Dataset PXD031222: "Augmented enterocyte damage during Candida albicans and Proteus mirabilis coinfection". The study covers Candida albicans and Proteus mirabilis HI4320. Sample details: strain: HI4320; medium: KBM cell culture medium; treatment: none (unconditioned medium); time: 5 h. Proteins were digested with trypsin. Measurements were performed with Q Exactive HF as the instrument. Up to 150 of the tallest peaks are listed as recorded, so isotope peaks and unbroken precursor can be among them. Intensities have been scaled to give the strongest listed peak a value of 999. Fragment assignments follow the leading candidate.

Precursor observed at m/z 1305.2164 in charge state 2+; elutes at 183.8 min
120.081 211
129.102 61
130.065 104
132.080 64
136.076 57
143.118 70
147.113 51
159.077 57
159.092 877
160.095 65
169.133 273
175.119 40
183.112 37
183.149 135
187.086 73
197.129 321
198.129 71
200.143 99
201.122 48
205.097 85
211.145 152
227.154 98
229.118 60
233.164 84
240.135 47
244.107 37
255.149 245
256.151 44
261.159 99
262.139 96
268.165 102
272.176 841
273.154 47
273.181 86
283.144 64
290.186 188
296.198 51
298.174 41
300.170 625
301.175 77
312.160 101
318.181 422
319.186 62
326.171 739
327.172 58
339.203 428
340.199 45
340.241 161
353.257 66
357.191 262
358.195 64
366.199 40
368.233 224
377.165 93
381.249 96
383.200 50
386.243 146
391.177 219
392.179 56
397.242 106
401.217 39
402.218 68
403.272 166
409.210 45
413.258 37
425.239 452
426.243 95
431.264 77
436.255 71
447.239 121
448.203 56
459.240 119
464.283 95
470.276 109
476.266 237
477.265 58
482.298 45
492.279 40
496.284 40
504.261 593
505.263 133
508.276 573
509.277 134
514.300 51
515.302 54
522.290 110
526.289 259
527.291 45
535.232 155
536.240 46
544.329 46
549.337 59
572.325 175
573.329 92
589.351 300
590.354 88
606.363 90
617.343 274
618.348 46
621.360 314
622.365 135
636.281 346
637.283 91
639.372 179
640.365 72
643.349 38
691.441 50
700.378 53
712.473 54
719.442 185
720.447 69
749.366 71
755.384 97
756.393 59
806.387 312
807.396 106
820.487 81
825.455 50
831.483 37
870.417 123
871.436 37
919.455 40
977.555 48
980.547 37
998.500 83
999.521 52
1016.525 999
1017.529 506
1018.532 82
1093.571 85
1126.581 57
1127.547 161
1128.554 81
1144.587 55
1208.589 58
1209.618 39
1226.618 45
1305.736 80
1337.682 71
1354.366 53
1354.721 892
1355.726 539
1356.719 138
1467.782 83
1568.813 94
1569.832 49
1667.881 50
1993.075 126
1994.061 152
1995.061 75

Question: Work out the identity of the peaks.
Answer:
* 147.113 = y(1)
* 262.139 = y(2)
* 377.165 = y(3)
* 448.203 = y(4)
* 535.232 = y(5)
* 636.281 = y(6)
* 749.366 = y(7)
* 806.387 = y(8)
* 1016.525 = y(10)
* 1144.587 = y(11)
* 1354.721 = y(13)
* 1993.075 = y(19)
* 300.170 = b(2)
* 447.239 = b(3)
* 504.261 = b(4)
* 617.343 = b(5)
* 129.102 = y(1)-H2O
* 1126.581 = y(11)-H2O
* 1127.547 = y(11)-NH3
* 1337.682 = y(13)-NH3
* 825.455 = y(16)-H2O^2+
* 272.176 = a(2)
* 476.266 = a(4)
* 589.351 = a(5)
* 159.077 = int. SA
* 169.133 = int. PV-CO
* 183.112 = int. VT-H2O
* 183.149 = int. IP-CO
* 197.129 = int. PV
* 201.122 = int. VT
* 205.097 = int. FG
* 211.145 = int. IP
* 229.118 = int. VE
* 233.164 = int. LF-CO
* 261.159 = int. LF
* 268.165 = int. GIP
* 318.181 = int. LFG
* 326.171 = int. PVE
* 339.203 = int. PLQ
* 381.249 = int. PLGI
* 425.239 = int. PVEV
* 431.264 = int. LFGI
* 436.255 = int. PLQP
* 482.298 = int. PLGIT
* 526.289 = int. PVEVT
* 549.337 = int. PLQPL
* 606.363 = int. PLQPLG
* 639.372 = int. PVEVTI
* 120.081 = imm(F)
* 159.092 = imm(W)
* 160.095 = imm(W) isotope
* 273.181 = a(2) isotope
* 301.175 = b(2) isotope
* 319.186 = int. LFG isotope
* 327.172 = int. PVE isotope
* 426.243 = int. PVEV isotope
* 505.263 = b(4) isotope
* 527.291 = int. PVEVT isotope
* 536.240 = y(5) isotope
* 590.354 = a(5) isotope
* 618.348 = b(5) isotope
* 637.283 = y(6) isotope
* 807.396 = y(8) isotope
* 1017.529 = y(10) isotope
* 1018.532 = y(10) 2nd isotope
* 1128.554 = y(11)-NH3 isotope
* 1355.726 = y(13) isotope
* 1356.719 = y(13) 2nd isotope

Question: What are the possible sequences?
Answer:
- WLFGIPVEVTIPLQPLGITSADDK (confidence 99%)

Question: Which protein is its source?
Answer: Signal sensing protein (PMI2841, B4EZ81, Proteus mirabilis), residues 114 to 137.

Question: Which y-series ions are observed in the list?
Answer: y1, y2, y3, y4, y5, y6, y7, y8, y10, y11, y13 and y19.

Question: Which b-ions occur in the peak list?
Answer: b2, b3, b4 and b5.

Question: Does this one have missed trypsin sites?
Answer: None.